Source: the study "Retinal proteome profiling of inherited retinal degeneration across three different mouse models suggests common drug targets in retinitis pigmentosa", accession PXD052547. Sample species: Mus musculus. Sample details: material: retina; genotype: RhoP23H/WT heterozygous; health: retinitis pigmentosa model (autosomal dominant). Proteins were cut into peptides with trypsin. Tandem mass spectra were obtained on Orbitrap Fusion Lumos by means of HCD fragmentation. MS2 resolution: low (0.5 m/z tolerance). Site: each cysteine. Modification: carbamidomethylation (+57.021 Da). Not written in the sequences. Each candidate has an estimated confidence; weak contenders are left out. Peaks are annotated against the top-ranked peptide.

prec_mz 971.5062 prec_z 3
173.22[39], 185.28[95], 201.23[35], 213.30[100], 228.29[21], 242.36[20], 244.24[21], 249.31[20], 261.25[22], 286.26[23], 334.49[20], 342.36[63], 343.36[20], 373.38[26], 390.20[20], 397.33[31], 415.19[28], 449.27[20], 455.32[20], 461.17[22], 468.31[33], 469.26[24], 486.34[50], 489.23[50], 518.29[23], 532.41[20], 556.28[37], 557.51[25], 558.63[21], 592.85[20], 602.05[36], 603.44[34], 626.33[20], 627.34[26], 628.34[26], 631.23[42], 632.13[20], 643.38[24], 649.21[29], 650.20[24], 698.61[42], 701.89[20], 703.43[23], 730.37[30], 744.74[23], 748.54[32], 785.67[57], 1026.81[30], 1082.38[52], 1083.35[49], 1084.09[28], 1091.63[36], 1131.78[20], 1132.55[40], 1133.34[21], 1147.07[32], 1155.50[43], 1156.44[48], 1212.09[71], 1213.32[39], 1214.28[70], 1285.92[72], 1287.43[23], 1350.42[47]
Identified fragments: y7 at 698.61; y8 at 785.67; y20^2+ at 1026.81; y22^2+ at 1132.55; y23^2+ at 1214.28; b2 at 201.23; b4 at 415.19; b5 at 486.34; b7 at 748.54; y2-18 at 228.29; y4-18 at 455.32; b4-18 at 397.33; b7-18 at 730.37; a2 at 173.22
Top hit: SIVDAYVLLN[+0.9840]LGDSVTTDHISPAGNIAR
Confidence: 70%
Could also be: SIVDAYVLLNLGDSVTTDHISPAGNIAR selected as M+1 - 5%; anything else - 25%
The extra dalton could be deamidation or an isotope peak.